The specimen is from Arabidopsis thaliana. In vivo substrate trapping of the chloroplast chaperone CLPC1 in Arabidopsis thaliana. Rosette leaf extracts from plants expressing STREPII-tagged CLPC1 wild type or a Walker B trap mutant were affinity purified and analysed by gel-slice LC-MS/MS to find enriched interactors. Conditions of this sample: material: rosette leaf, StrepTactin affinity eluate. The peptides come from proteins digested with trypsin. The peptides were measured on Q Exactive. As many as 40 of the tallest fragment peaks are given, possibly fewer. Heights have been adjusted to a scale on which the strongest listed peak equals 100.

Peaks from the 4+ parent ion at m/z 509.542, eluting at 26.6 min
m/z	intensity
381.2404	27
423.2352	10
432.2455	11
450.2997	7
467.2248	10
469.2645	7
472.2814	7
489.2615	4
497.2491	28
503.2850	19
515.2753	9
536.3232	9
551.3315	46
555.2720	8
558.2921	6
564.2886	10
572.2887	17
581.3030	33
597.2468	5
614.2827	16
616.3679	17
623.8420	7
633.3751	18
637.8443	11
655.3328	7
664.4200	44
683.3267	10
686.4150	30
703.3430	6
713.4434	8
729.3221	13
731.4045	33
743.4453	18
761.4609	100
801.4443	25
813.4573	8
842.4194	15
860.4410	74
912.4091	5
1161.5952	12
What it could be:
1) KVNKVEDFSNLPLTFRK (highly likely)
Modified residues: none
Monoisotopic mass: 2034.1262 Da
Share of listed intensity explained: 41%
From protein: Radical SAM superfamily protein (At2g39670, F4IVY6)
Residues: 100-116
Species: Arabidopsis thaliana
Measured neutral mass: 2034.139 Da
Explained peaks:
  381.2404 y(6)++
  515.2753 b(9)-H2O++
  551.3315 y(4)+
  572.2887 b(10)-H2O++
  581.3030 b(10)++
  637.8443 b(11)++
  664.4200 y(5)+
  761.4609 y(6)+
  813.4573 b(7)+
  1161.5952 b(10)+